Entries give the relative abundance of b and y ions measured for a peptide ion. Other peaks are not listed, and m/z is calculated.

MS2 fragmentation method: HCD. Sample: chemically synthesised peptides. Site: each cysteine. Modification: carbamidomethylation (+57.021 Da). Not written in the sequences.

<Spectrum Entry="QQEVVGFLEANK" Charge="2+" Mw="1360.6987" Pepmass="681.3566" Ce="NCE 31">
<Mz>147.113 257.124 261.156 332.193 386.167 461.235 485.235 574.320 584.304 617.327 721.388 778.409 877.478 976.546 1105.589 1233.647</Mz>
<RelativeIntensity>14 15 21 27 8 23 5 21 2 6 13 100 80 25 27 3</RelativeIntensity>
<label>"y1" "b2" "y2" "y3" "b3" "y4" "b4" "y5" "b5" "y11 2+" "y6" "y7" "y8" "y9" "y10" "y11"</label>
</Spectrum>

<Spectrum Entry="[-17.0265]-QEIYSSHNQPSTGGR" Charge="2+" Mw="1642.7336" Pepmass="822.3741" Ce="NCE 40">
<Mz>175.119 232.140 241.082 289.162 354.166 390.210 477.242 517.229 520.747 564.263 574.294 604.261 645.795 702.353 816.396 828.352 942.395 953.455 1040.487 1070.454 1127.519 1290.582</Mz>
<RelativeIntensity>13 4 7 14 26 11 22 10 3 3 100 3 2 26 53 4 6 20 18 4 24 7</RelativeIntensity>
<label>"y1" "y2" "b2" "y3" "b3" "y4" "y5" "b4" "y10 2+" "y11 2+" "y6" "b5" "y12 2+" "y7" "y8" "b7" "b8" "y9" "y10" "b9" "y11" "y12"</label>
</Spectrum>

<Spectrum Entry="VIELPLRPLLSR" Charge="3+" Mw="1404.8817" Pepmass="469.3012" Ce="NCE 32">
<Mz>175.119 213.160 342.202 476.309 532.851 585.372 597.372 653.914</Mz>
<RelativeIntensity>5 9 3 26 30 6 100 25</RelativeIntensity>
<label>"y1" "b2" "b3" "y8 2+" "y9 2+" "y5" "y10 2+" "y11 2+"</label>
</Spectrum>

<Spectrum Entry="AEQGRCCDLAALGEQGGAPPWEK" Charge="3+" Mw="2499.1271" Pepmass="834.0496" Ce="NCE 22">
<Mz>276.155 485.243 581.242 616.761 634.817 656.340 673.303 701.814 702.299 727.377 766.335 784.399 830.364 841.420 858.875 887.386 922.904 969.479 1098.521 1112.997 1155.543 1161.478 1232.515 1268.627 1345.599</Mz>
<RelativeIntensity>5 10 20 45 10 100 25 15 10 5 15 15 20 40 20 15 80 15 10 5 35 5 15 5 15</RelativeIntensity>
<label>"y2" "y9 2+" "b10 2+" "b11 2+" "y12 2+" "y5" "b12 2+" "b13 2+" "b6" "y6" "b14 2+" "y7" "b15 2+" "y8" "b16 2+" "b17 2+" "b18 2+" "y9" "y10" "b21 2+" "y11" "b10" "b11" "y12" "b12"</label>
</Spectrum>

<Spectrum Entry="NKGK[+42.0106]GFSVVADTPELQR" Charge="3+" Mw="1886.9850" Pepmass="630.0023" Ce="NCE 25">
<Mz>175.119 243.145 303.178 321.682 337.685 372.206 381.201 416.262 430.735 465.238 470.272 480.269 514.772 515.788 527.294 545.304 573.301 623.825 642.357 674.362 743.405 761.394 858.432 860.462 929.469 959.531 1028.537 1030.568 1127.605 1145.595 1246.643</Mz>
<RelativeIntensity>4 3 3 33 2 16 8 4 22 3 7 26 8 11 2 4 13 37 100 9 36 15 68 69 66 23 21 6 1 5 6</RelativeIntensity>
<label>"y1" "b2" "y2" "y5 2+" "b6 2+" "y6 2+" "b7 2+" "y3" "b8 2+" "y8 2+" "b4" "b9 2+" "y9 2+" "b10 2+" "b5" "y4" "b11 2+" "b12 2+" "y5" "b6" "y6" "b7" "y7" "b8" "y8" "b9" "y9" "b10" "y10" "b11" "b12"</label>
</Spectrum>

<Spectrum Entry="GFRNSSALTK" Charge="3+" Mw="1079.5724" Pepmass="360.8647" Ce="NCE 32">
<Mz>147.113 181.103 181.126 205.097 238.124 248.160 281.640 361.198 361.245 417.217 432.282 438.749 475.241 512.283 519.314 562.273 649.305 720.342</Mz>
<RelativeIntensity>54 1 3 4 1 100 2 20 43 2 36 7 21 2 11 9 7 4</RelativeIntensity>
<label>"y1" "b3 2+" "y3 2+" "b2" "b4 2+" "y2" "b5 2+" "b3" "y3" "b8 2+" "y4" "y8 2+" "b4" "y9 2+" "y5" "b5" "b6" "b7"</label>
</Spectrum>

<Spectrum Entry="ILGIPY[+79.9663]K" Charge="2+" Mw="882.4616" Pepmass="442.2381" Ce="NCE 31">
<Mz>147.113 227.175 284.197 390.142 487.195 600.279 657.301 770.385</Mz>
<RelativeIntensity>4 10 9 5 100 2 27 9</RelativeIntensity>
<label>"y1" "b2" "b3" "y2" "y3" "y4" "y5" "y6"</label>
</Spectrum>

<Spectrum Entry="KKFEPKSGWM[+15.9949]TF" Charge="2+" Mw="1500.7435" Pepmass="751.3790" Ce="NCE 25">
<Mz>257.197 267.134 404.266 414.169 533.308 618.316 668.840 687.332 758.456 845.488 969.450 1088.589 1098.492 1235.624 1245.561 1373.656</Mz>
<RelativeIntensity>39 17 13 12 70 67 80 75 14 13 100 19 19 12 94 13</RelativeIntensity>
<label>"b2" "y2" "b3" "y3" "b4" "b10 2+" "b11 2+" "y11 2+" "b6" "b7" "y8" "b9" "y9" "b10" "y10" "y11"</label>
</Spectrum>

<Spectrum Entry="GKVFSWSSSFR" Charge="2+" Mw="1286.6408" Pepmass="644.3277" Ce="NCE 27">
<Mz>175.119 186.124 285.192 432.261 496.251 519.293 583.283 615.817 705.372 769.363 856.395 1003.463 1102.532</Mz>
<RelativeIntensity>4 79 46 21 11 7 29 7 7 32 64 100 57</RelativeIntensity>
<label>"y1" "b2" "b3" "b4" "y4" "b5" "y5" "y10 2+" "b6" "y6" "y7" "y8" "y9"</label>
</Spectrum>